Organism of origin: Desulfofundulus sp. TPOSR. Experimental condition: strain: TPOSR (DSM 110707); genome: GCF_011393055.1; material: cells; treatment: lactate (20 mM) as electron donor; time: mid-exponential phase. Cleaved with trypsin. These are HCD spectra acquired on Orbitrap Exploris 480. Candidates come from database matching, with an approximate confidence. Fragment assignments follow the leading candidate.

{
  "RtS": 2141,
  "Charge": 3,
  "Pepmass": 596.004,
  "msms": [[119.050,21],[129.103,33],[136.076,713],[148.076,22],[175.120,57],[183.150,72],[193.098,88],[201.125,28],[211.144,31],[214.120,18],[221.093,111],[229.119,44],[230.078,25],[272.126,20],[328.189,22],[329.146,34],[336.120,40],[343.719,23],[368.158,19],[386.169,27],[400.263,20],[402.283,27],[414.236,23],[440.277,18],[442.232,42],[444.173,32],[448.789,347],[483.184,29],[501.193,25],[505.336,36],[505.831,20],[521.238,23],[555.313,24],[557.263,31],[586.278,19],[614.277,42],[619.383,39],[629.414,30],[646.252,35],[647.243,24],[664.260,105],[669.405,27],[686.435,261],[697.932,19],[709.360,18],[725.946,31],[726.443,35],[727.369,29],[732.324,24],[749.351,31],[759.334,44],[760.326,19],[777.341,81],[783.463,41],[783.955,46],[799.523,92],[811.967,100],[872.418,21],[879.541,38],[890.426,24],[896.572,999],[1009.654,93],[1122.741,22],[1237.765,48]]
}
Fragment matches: y8 at 896.572; Imm-Y at 136.076; y8++ at 448.789; y6 at 686.435; b2 at 221.093; b7 at 664.260; y16++ at 811.967; y9 at 1009.654; y7 at 799.523; a2 at 193.098; b8 at 777.341; internal-LP-CO at 183.150; y1 at 175.120; y11 at 1237.765; internal-DL at 229.119; b8-H2O at 759.334; y15++ at 783.463; b3 at 336.120; y11++ at 619.383; y8-NH3 at 879.541; y9++ at 505.336; b7-H2O at 646.252; y14++ isotope at 726.443; internal-DGGV at 329.146; a8 at 749.351; internal-LP at 211.144; y14++ at 725.946; y5 at 629.414; internal-DL-CO at 201.125; y3 at 402.283; y6-NH3 at 669.405; internal-GDG at 230.078; b9 at 890.426; y6++ at 343.719; y10 at 1122.741; internal-VDL at 328.189; b9-H2O at 872.418; internal-GVD at 272.126; y7++ at 400.263; y8-NH3++ at 440.277; internal-GGV at 214.120
Putative IDs:
1) YGDGGVDLLPIGNLVKR	0.99
Mods: none; Formula: C80H132N22O24; Calculated monoisotopic mass: 1784.9785 Da; Explained intensity: 87%; Bond coverage: 12 of 16; From protein: NH(3)-dependent NAD(+) synthetase (nadE, A0A1M6H6M7); Protein positions: 147-163